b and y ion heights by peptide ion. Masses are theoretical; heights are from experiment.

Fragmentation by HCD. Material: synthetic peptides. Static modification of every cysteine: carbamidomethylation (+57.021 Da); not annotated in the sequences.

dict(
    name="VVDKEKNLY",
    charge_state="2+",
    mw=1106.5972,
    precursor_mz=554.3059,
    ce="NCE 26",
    ions={182.081: (0.30, "y1"), 199.144: (0.86, "b2"), 295.165: (0.25, "y2"), 314.171: (0.17, "b3"), 397.724: (0.08, "y6++"), 407.227: (0.11, "b7++"), 409.208: (0.04, "y3"), 442.266: (0.06, "b4"), 455.237: (0.70, "y7++"), 463.769: (0.87, "b8++"), 504.772: (0.70, "y8++"), 537.303: (0.13, "y4"), 571.309: (0.11, "b5"), 666.346: (0.18, "y5"), 699.404: (0.13, "b6"), 794.441: (0.17, "y6"), 813.446: (0.15, "b7"), 909.468: (1.00, "y7"), 926.531: (0.14, "b8"), 1008.536: (0.12, "y8")}
)

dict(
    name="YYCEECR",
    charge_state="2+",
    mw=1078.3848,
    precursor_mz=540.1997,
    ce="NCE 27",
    ions={175.119: (0.02, "y1"), 327.134: (0.15, "b2"), 335.150: (0.06, "y2"), 377.136: (0.11, "y5++"), 458.668: (0.13, "y6++"), 464.192: (0.08, "y3"), 487.165: (0.05, "b3"), 593.235: (0.20, "y4"), 753.265: (1.00, "y5"), 916.329: (0.19, "y6")}
)

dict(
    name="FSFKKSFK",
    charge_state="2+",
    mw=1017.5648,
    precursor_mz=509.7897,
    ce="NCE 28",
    ions={147.113: (0.17, "y1"), 235.108: (0.22, "b2"), 294.181: (0.06, "y2"), 363.203: (0.03, "b6++"), 381.213: (0.13, "y3"), 392.739: (0.24, "y6++"), 436.255: (0.54, "y7++"), 509.308: (1.00, "y4"), 637.403: (0.23, "y5"), 638.366: (0.11, "b5"), 725.398: (0.10, "b6"), 784.472: (0.43, "y6"), 871.504: (0.28, "y7"), 872.466: (0.21, "b7")}
)

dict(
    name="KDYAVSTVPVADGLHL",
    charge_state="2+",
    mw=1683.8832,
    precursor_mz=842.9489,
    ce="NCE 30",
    ions={132.102: (0.04, "y1"), 244.129: (0.23, "b2"), 269.161: (0.76, "y2"), 382.245: (0.06, "y3"), 407.193: (0.12, "b3"), 439.266: (0.28, "y4"), 478.230: (0.22, "b4"), 554.293: (0.19, "y5"), 577.298: (0.39, "b5"), 625.330: (0.13, "y6"), 664.330: (0.10, "b6"), 765.378: (0.09, "b7"), 821.452: (1.00, "y8"), 864.446: (0.34, "b8"), 920.520: (0.19, "y9"), 1021.568: (0.11, "y10"), 1108.600: (0.55, "y11"), 1207.668: (0.19, "y12"), 1278.705: (0.07, "y13"), 1416.737: (0.07, "b14")}
)

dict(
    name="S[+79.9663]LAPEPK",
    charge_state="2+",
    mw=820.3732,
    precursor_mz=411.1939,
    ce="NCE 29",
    ions={147.113: (0.10, "y1"), 235.634: (0.09, "y4++"), 244.166: (1.00, "y2"), 271.153: (0.08, "y5++"), 281.090: (0.07, "b2"), 352.127: (0.05, "b3"), 373.208: (0.04, "y3"), 470.261: (0.83, "y4"), 541.298: (0.75, "y5"), 654.382: (0.12, "y6")}
)

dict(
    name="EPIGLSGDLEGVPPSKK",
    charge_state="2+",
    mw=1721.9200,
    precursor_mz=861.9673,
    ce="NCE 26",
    ions={147.113: (0.02, "y1"), 227.103: (0.02, "b2"), 275.208: (0.02, "y2"), 340.187: (0.02, "b3"), 397.208: (0.03, "b4"), 459.293: (0.05, "y4"), 510.292: (0.07, "b5"), 556.345: (1.00, "y5"), 597.324: (0.02, "b6"), 607.325: (0.02, "y12++"), 655.414: (0.01, "y6"), 692.378: (0.13, "y14++"), 712.435: (0.08, "y7"), 748.920: (0.07, "y15++"), 769.373: (0.03, "b8"), 797.446: (0.15, "y16++"), 841.478: (0.05, "y8"), 882.457: (0.02, "b9"), 954.562: (0.07, "y9"), 1011.499: (0.03, "b10"), 1068.521: (0.02, "b11"), 1069.589: (0.03, "y10"), 1126.610: (0.11, "y11"), 1167.589: (0.22, "b12"), 1213.642: (0.22, "y12"), 1326.726: (0.03, "y13"), 1383.748: (0.08, "y14")}
)

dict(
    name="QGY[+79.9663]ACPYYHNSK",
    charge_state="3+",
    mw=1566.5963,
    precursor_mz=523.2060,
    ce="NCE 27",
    ions={147.113: (0.08, "y1"), 186.087: (0.02, "b2"), 234.145: (0.07, "y2"), 243.127: (0.06, "y4++"), 324.659: (0.09, "y5++"), 348.188: (0.10, "y3"), 406.190: (0.06, "y6++"), 429.117: (0.03, "b3"), 454.717: (1.00, "y7++"), 485.247: (0.34, "y4"), 500.154: (0.19, "b4"), 534.732: (0.32, "y8++"), 570.251: (0.12, "y9++"), 648.310: (0.56, "y5"), 660.185: (0.14, "b5"), 691.765: (0.18, "y10++"), 720.276: (0.08, "y11++"), 811.373: (0.19, "y6"), 908.426: (0.43, "y7")}
)

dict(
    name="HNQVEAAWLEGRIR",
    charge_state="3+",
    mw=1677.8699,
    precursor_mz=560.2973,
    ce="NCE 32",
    ions={175.119: (0.07, "y1"), 251.166: (0.07, "y4++"), 252.109: (0.21, "b2"), 372.230: (0.01, "y6++"), 380.168: (0.04, "b3"), 465.269: (0.02, "y7++"), 479.236: (0.03, "b4"), 500.788: (0.03, "y8++"), 501.326: (0.04, "y4"), 536.307: (0.11, "y9++"), 600.828: (0.11, "y10++"), 608.279: (0.03, "b5"), 630.368: (0.04, "y5"), 650.362: (0.22, "y11++"), 679.316: (0.03, "b6"), 696.344: (0.02, "b12++"), 714.391: (0.46, "y12++"), 743.452: (0.03, "y6"), 750.353: (0.08, "b7"), 771.413: (1.00, "y13++"), 929.532: (0.02, "y7"), 936.432: (0.02, "b8")}
)

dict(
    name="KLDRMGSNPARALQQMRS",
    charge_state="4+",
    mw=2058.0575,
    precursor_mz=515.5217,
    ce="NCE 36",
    ions={106.050: (0.06, "y1"), 242.186: (0.01, "b2"), 386.545: (0.04, "y10+++"), 393.191: (0.02, "y3"), 394.708: (0.01, "b7++"), 451.729: (0.03, "b8++"), 495.269: (0.02, "y8++"), 500.256: (0.01, "b9++"), 521.250: (0.04, "y4"), 530.788: (0.03, "y9++"), 568.291: (0.12, "y15+++"), 579.314: (0.23, "y10++"), 606.633: (0.36, "y16+++"), 613.825: (0.01, "b11++"), 636.336: (0.04, "y11++"), 644.328: (1.00, "y17+++"), 649.309: (0.02, "y5"), 679.852: (0.01, "y12++"), 708.362: (0.04, "y13++"), 762.393: (0.01, "y6"), 773.883: (0.02, "y14++"), 788.408: (0.01, "b7")}
)

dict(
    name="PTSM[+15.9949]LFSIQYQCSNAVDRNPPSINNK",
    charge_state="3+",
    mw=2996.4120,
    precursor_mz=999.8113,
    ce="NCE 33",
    ions={147.113: (0.25, "y1"), 199.108: (0.42, "b2"), 261.156: (0.46, "y2"), 286.140: (0.39, "b3"), 375.199: (0.77, "y3"), 433.175: (0.81, "b4"), 488.283: (0.17, "y4"), 520.286: (0.12, "y9++"), 546.259: (0.45, "b5"), 672.367: (0.31, "y6"), 693.328: (0.24, "b6"), 769.420: (1.00, "y7"), 780.360: (0.17, "b7"), 988.966: (0.22, "y17++"), 1039.564: (0.39, "y9"), 1052.995: (0.14, "y18++"), 1109.537: (0.12, "y19++"), 1154.591: (0.24, "y10"), 1226.587: (0.16, "y21++"), 1253.660: (0.17, "y11"), 1324.697: (0.13, "y12"), 1685.802: (0.17, "y15")}
)